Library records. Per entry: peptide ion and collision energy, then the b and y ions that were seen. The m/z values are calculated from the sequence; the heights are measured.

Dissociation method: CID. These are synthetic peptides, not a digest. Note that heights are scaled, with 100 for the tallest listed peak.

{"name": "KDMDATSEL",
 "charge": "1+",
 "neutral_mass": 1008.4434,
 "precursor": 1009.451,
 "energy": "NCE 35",
 "data": [
  {"mz": 348.177, "intensity": 1, "assignment": "y3"},
  {"mz": 375.170, "intensity": 4, "assignment": "b3"},
  {"mz": 449.224, "intensity": 2, "assignment": "y4"},
  {"mz": 490.197, "intensity": 31, "assignment": "b4"},
  {"mz": 520.261, "intensity": 1, "assignment": "y5"},
  {"mz": 561.234, "intensity": 16, "assignment": "b5"},
  {"mz": 635.288, "intensity": 5, "assignment": "y6"},
  {"mz": 662.281, "intensity": 26, "assignment": "b6"},
  {"mz": 749.313, "intensity": 27, "assignment": "b7"},
  {"mz": 766.329, "intensity": 7, "assignment": "y7"},
  {"mz": 878.356, "intensity": 100, "assignment": "b8"},
  {"mz": 881.356, "intensity": 1, "assignment": "y8"}
]}

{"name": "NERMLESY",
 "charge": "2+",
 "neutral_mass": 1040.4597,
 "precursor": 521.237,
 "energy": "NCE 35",
 "data": [
  {"mz": 182.081, "intensity": 40, "assignment": "y1"},
  {"mz": 244.093, "intensity": 5, "assignment": "b2"},
  {"mz": 266.121, "intensity": 1, "assignment": "b4++"},
  {"mz": 269.113, "intensity": 62, "assignment": "y2"},
  {"mz": 322.663, "intensity": 2, "assignment": "b5++"},
  {"mz": 387.184, "intensity": 3, "assignment": "b6++"},
  {"mz": 398.156, "intensity": 16, "assignment": "y3"},
  {"mz": 400.194, "intensity": 9, "assignment": "b3"},
  {"mz": 430.700, "intensity": 31, "assignment": "b7++"},
  {"mz": 464.216, "intensity": 5, "assignment": "y7++"},
  {"mz": 531.234, "intensity": 8, "assignment": "b4"},
  {"mz": 642.280, "intensity": 4, "assignment": "y5"},
  {"mz": 644.318, "intensity": 53, "assignment": "b5"},
  {"mz": 773.361, "intensity": 100, "assignment": "b6"},
  {"mz": 798.381, "intensity": 16, "assignment": "y6"},
  {"mz": 860.393, "intensity": 54, "assignment": "b7"},
  {"mz": 927.424, "intensity": 2, "assignment": "y7"}
]}

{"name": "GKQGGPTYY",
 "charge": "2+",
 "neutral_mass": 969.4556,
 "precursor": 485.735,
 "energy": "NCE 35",
 "data": [
  {"mz": 182.081, "intensity": 53, "assignment": "y1"},
  {"mz": 186.106, "intensity": 23, "assignment": "b4++"},
  {"mz": 186.124, "intensity": 23, "assignment": "b2"},
  {"mz": 263.143, "intensity": 1, "assignment": "b6++"},
  {"mz": 314.182, "intensity": 11, "assignment": "b3"},
  {"mz": 345.145, "intensity": 57, "assignment": "y2"},
  {"mz": 371.204, "intensity": 28, "assignment": "b4"},
  {"mz": 395.198, "intensity": 24, "assignment": "b8++"},
  {"mz": 428.225, "intensity": 24, "assignment": "b5"},
  {"mz": 446.192, "intensity": 4, "assignment": "y3"},
  {"mz": 457.224, "intensity": 2, "assignment": "y8++"},
  {"mz": 525.278, "intensity": 4, "assignment": "b6"},
  {"mz": 543.245, "intensity": 31, "assignment": "y4"},
  {"mz": 600.266, "intensity": 36, "assignment": "y5"},
  {"mz": 626.326, "intensity": 51, "assignment": "b7"},
  {"mz": 657.288, "intensity": 16, "assignment": "y6"},
  {"mz": 785.346, "intensity": 40, "assignment": "y7"},
  {"mz": 789.389, "intensity": 100, "assignment": "b8"}
]}

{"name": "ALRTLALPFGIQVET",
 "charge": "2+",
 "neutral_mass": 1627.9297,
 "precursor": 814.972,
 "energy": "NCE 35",
 "data": [
  {"mz": 249.108, "intensity": 2, "assignment": "y2"},
  {"mz": 341.230, "intensity": 2, "assignment": "b3"},
  {"mz": 348.177, "intensity": 1, "assignment": "y3"},
  {"mz": 370.245, "intensity": 1, "assignment": "b7++"},
  {"mz": 442.277, "intensity": 1, "assignment": "b4"},
  {"mz": 476.235, "intensity": 6, "assignment": "y4"},
  {"mz": 492.305, "intensity": 2, "assignment": "b9++"},
  {"mz": 520.816, "intensity": 2, "assignment": "b10++"},
  {"mz": 555.361, "intensity": 6, "assignment": "b5"},
  {"mz": 577.358, "intensity": 3, "assignment": "b11++"},
  {"mz": 589.319, "intensity": 4, "assignment": "y5"},
  {"mz": 626.398, "intensity": 18, "assignment": "b6"},
  {"mz": 641.388, "intensity": 7, "assignment": "b12++"},
  {"mz": 646.341, "intensity": 3, "assignment": "y6"},
  {"mz": 690.922, "intensity": 27, "assignment": "b13++"},
  {"mz": 722.912, "intensity": 3, "assignment": "y13++"},
  {"mz": 739.482, "intensity": 100, "assignment": "b7"},
  {"mz": 755.443, "intensity": 44, "assignment": "b14++"},
  {"mz": 779.454, "intensity": 3, "assignment": "y14++"},
  {"mz": 793.409, "intensity": 8, "assignment": "y7"},
  {"mz": 836.535, "intensity": 2, "assignment": "b8"},
  {"mz": 890.462, "intensity": 80, "assignment": "y8"},
  {"mz": 983.604, "intensity": 9, "assignment": "b9"},
  {"mz": 1003.546, "intensity": 14, "assignment": "y9"},
  {"mz": 1040.625, "intensity": 3, "assignment": "b10"},
  {"mz": 1074.583, "intensity": 4, "assignment": "y10"},
  {"mz": 1153.709, "intensity": 24, "assignment": "b11"},
  {"mz": 1187.667, "intensity": 1, "assignment": "y11"},
  {"mz": 1281.768, "intensity": 8, "assignment": "b12"},
  {"mz": 1288.715, "intensity": 2, "assignment": "y12"},
  {"mz": 1380.836, "intensity": 4, "assignment": "b13"},
  {"mz": 1444.816, "intensity": 1, "assignment": "y13"},
  {"mz": 1509.879, "intensity": 1, "assignment": "b14"}
]}

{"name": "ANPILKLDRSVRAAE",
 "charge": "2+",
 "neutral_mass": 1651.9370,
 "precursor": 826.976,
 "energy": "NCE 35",
 "data": [
  {"mz": 283.140, "intensity": 4, "assignment": "b3"},
  {"mz": 290.135, "intensity": 1, "assignment": "y3"},
  {"mz": 375.747, "intensity": 1, "assignment": "b7++"},
  {"mz": 394.722, "intensity": 4, "assignment": "y7++"},
  {"mz": 396.224, "intensity": 9, "assignment": "b4"},
  {"mz": 433.261, "intensity": 1, "assignment": "b8++"},
  {"mz": 446.236, "intensity": 4, "assignment": "y4"},
  {"mz": 452.236, "intensity": 4, "assignment": "y8++"},
  {"mz": 508.778, "intensity": 2, "assignment": "y9++"},
  {"mz": 509.308, "intensity": 11, "assignment": "b5"},
  {"mz": 511.311, "intensity": 1, "assignment": "b9++"},
  {"mz": 545.304, "intensity": 5, "assignment": "y5"},
  {"mz": 554.827, "intensity": 1, "assignment": "b10++"},
  {"mz": 572.825, "intensity": 4, "assignment": "y10++"},
  {"mz": 604.362, "intensity": 1, "assignment": "b11++"},
  {"mz": 629.367, "intensity": 5, "assignment": "y11++"},
  {"mz": 632.336, "intensity": 18, "assignment": "y6"},
  {"mz": 637.403, "intensity": 4, "assignment": "b6"},
  {"mz": 682.412, "intensity": 31, "assignment": "b12++"},
  {"mz": 717.931, "intensity": 12, "assignment": "b13++"},
  {"mz": 734.436, "intensity": 30, "assignment": "y13++"},
  {"mz": 750.487, "intensity": 14, "assignment": "b7"},
  {"mz": 753.449, "intensity": 34, "assignment": "b14++"},
  {"mz": 788.437, "intensity": 100, "assignment": "y7"},
  {"mz": 791.457, "intensity": 8, "assignment": "y14++"},
  {"mz": 865.514, "intensity": 65, "assignment": "b8"},
  {"mz": 903.464, "intensity": 4, "assignment": "y8"},
  {"mz": 1016.548, "intensity": 3, "assignment": "y9"},
  {"mz": 1021.615, "intensity": 9, "assignment": "b9"},
  {"mz": 1108.647, "intensity": 3, "assignment": "b10"},
  {"mz": 1144.643, "intensity": 3, "assignment": "y10"},
  {"mz": 1207.716, "intensity": 5, "assignment": "b11"},
  {"mz": 1257.727, "intensity": 2, "assignment": "y11"},
  {"mz": 1363.817, "intensity": 1, "assignment": "b12"},
  {"mz": 1370.811, "intensity": 1, "assignment": "y12"},
  {"mz": 1467.864, "intensity": 1, "assignment": "y13"},
  {"mz": 1505.891, "intensity": 1, "assignment": "b14"}
]}

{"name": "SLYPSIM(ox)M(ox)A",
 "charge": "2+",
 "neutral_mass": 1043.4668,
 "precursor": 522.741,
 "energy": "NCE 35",
 "data": [
  {"mz": 201.123, "intensity": 11, "assignment": "b2"},
  {"mz": 237.090, "intensity": 5, "assignment": "y2"},
  {"mz": 364.187, "intensity": 47, "assignment": "b3"},
  {"mz": 384.126, "intensity": 29, "assignment": "y3"},
  {"mz": 461.239, "intensity": 25, "assignment": "b4"},
  {"mz": 497.210, "intensity": 3, "assignment": "y4"},
  {"mz": 548.271, "intensity": 2, "assignment": "b5"},
  {"mz": 584.242, "intensity": 13, "assignment": "y5"},
  {"mz": 661.356, "intensity": 19, "assignment": "b6"},
  {"mz": 681.295, "intensity": 100, "assignment": "y6"},
  {"mz": 808.391, "intensity": 6, "assignment": "b7"},
  {"mz": 844.358, "intensity": 12, "assignment": "y7"},
  {"mz": 955.426, "intensity": 1, "assignment": "b8"},
  {"mz": 957.442, "intensity": 1, "assignment": "y8"}
]}

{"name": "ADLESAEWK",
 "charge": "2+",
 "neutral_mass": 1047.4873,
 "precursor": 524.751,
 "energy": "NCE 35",
 "data": [
  {"mz": 187.071, "intensity": 9, "assignment": "b2"},
  {"mz": 267.140, "intensity": 1, "assignment": "y4++"},
  {"mz": 300.155, "intensity": 16, "assignment": "b3"},
  {"mz": 333.192, "intensity": 27, "assignment": "y2"},
  {"mz": 429.198, "intensity": 28, "assignment": "b4"},
  {"mz": 431.719, "intensity": 62, "assignment": "y7++"},
  {"mz": 462.235, "intensity": 16, "assignment": "y3"},
  {"mz": 489.232, "intensity": 3, "assignment": "y8++"},
  {"mz": 516.230, "intensity": 73, "assignment": "b5"},
  {"mz": 533.272, "intensity": 17, "assignment": "y4"},
  {"mz": 587.267, "intensity": 8, "assignment": "b6"},
  {"mz": 620.304, "intensity": 100, "assignment": "y5"},
  {"mz": 716.310, "intensity": 16, "assignment": "b7"},
  {"mz": 749.346, "intensity": 67, "assignment": "y6"},
  {"mz": 862.430, "intensity": 51, "assignment": "y7"},
  {"mz": 902.389, "intensity": 11, "assignment": "b8"},
  {"mz": 977.457, "intensity": 4, "assignment": "y8"}
]}

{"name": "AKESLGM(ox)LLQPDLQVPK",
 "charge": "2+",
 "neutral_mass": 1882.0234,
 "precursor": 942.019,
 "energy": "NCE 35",
 "data": [
  {"mz": 329.182, "intensity": 2, "assignment": "b3"},
  {"mz": 343.234, "intensity": 4, "assignment": "y3"},
  {"mz": 416.214, "intensity": 2, "assignment": "b4"},
  {"mz": 471.293, "intensity": 4, "assignment": "y4"},
  {"mz": 480.265, "intensity": 1, "assignment": "b9++"},
  {"mz": 519.303, "intensity": 1, "assignment": "y9++"},
  {"mz": 529.298, "intensity": 7, "assignment": "b5"},
  {"mz": 544.294, "intensity": 1, "assignment": "b10++"},
  {"mz": 584.377, "intensity": 25, "assignment": "y5"},
  {"mz": 586.320, "intensity": 3, "assignment": "b6"},
  {"mz": 649.363, "intensity": 1, "assignment": "y11++"},
  {"mz": 650.334, "intensity": 1, "assignment": "b12++"},
  {"mz": 677.874, "intensity": 7, "assignment": "y12++"},
  {"mz": 699.404, "intensity": 4, "assignment": "y6"},
  {"mz": 706.876, "intensity": 2, "assignment": "b13++"},
  {"mz": 733.355, "intensity": 4, "assignment": "b7"},
  {"mz": 734.416, "intensity": 3, "assignment": "y13++"},
  {"mz": 777.932, "intensity": 3, "assignment": "y14++"},
  {"mz": 796.456, "intensity": 100, "assignment": "y7"},
  {"mz": 820.440, "intensity": 9, "assignment": "b15++"},
  {"mz": 842.453, "intensity": 3, "assignment": "y15++"},
  {"mz": 846.439, "intensity": 12, "assignment": "b8"},
  {"mz": 868.966, "intensity": 5, "assignment": "b16++"},
  {"mz": 906.500, "intensity": 10, "assignment": "y16++"},
  {"mz": 924.515, "intensity": 39, "assignment": "y8"},
  {"mz": 959.523, "intensity": 17, "assignment": "b9"},
  {"mz": 1037.599, "intensity": 21, "assignment": "y9"},
  {"mz": 1087.582, "intensity": 69, "assignment": "b10"},
  {"mz": 1150.683, "intensity": 13, "assignment": "y10"},
  {"mz": 1184.634, "intensity": 3, "assignment": "b11"},
  {"mz": 1297.718, "intensity": 6, "assignment": "y11"},
  {"mz": 1299.661, "intensity": 24, "assignment": "b12"},
  {"mz": 1354.740, "intensity": 25, "assignment": "y12"},
  {"mz": 1412.745, "intensity": 6, "assignment": "b13"},
  {"mz": 1467.824, "intensity": 4, "assignment": "y13"},
  {"mz": 1540.804, "intensity": 11, "assignment": "b14"},
  {"mz": 1554.856, "intensity": 7, "assignment": "y14"},
  {"mz": 1639.872, "intensity": 57, "assignment": "b15"},
  {"mz": 1683.899, "intensity": 2, "assignment": "y15"},
  {"mz": 1736.925, "intensity": 1, "assignment": "b16"}
]}